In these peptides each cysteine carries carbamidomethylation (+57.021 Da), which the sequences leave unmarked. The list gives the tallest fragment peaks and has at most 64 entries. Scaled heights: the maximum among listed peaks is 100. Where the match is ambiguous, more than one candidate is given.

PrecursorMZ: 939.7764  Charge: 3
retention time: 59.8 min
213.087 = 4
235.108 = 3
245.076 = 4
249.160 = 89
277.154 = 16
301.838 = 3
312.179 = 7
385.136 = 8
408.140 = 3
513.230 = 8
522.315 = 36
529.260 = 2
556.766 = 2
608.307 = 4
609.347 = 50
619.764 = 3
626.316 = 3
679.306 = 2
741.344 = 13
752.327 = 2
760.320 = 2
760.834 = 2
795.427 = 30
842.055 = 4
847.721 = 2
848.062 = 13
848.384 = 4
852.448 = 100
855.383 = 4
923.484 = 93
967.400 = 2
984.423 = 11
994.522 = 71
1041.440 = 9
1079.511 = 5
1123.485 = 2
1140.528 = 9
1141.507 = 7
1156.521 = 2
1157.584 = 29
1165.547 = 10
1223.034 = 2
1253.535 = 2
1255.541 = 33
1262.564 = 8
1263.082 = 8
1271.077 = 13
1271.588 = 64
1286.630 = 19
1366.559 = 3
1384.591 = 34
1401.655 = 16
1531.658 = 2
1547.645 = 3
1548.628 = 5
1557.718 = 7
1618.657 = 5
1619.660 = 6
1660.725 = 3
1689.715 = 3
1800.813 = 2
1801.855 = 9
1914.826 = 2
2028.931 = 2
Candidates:
  YIPDGDKLDNEGVDEYAAGWSPLHR	99%
Modified residues: none
Precursor mass error: +1.1 ppm
Share of listed intensity explained: 67%
Bonds covered: 12 of 24
Order not shown by the fragments: Y1-I2, P3-K7, L8-V13, P22-L23, H24-R25
Annotated peaks: {"312.179": "y2", "522.315": "y4", "609.347": "y5", "795.427": "y6", "852.448": "y7", "923.484": "y8", "994.522": "y9", "1157.584": "y10", "1286.630": "y11", "1401.655": "y12", "2028.931": "y18", "1271.077": "y23²⁺", "847.721": "y23³⁺", "277.154": "b2", "1660.725": "b15", "1262.564": "y23-NH3²⁺", "249.160": "a2", "213.087": "PD internal", "235.108": "YA internal", "245.076": "DE internal", "385.136": "PDGD internal", "408.140": "DEY internal", "513.230": "PDGDK internal", "626.316": "PDGDKL internal"}

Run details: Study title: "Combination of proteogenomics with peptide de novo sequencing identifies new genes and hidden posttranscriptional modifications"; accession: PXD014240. Organism: Sordaria macrospora. Sample conditions: strain: R19027 (wild type); genotype: wild type; genome: PRJNA391581; material: mycelium; time: 7 days; medium: BMM liquid medium; method: trypsin digestion, pH 8. Peptides were produced with trypsin as the protease.